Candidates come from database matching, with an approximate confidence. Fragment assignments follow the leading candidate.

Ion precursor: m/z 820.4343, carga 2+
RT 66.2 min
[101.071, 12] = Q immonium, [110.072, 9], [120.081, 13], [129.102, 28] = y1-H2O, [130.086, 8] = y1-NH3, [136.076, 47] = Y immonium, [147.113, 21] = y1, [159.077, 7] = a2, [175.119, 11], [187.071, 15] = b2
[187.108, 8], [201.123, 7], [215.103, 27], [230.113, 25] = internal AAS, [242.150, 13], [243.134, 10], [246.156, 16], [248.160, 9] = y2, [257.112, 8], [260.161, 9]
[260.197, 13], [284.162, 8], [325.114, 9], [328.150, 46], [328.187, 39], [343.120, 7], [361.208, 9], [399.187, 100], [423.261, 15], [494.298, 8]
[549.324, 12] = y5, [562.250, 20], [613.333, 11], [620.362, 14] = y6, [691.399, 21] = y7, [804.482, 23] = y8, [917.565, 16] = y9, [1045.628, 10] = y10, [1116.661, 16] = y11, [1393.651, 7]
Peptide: ADSSYAQLLAASTLTK
Confidence: near certain
PTMs: none; Molecular formula: C71H118N18O26; Theoretical neutral mass: 1638.8465 Da; Error: +4.6 ppm; Intensity explained: 40%; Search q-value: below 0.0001; Protein: Ran-binding protein 16 (Ranbp16, Q9GQN0); Location: 49-64; Species: Drosophila melanogaster; Observed mass: 1638.854 Da

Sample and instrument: Organism: Drosophila melanogaster. Enzyme: trypsin. Fragment spectra were generated by HCD and measured on Q Exactive.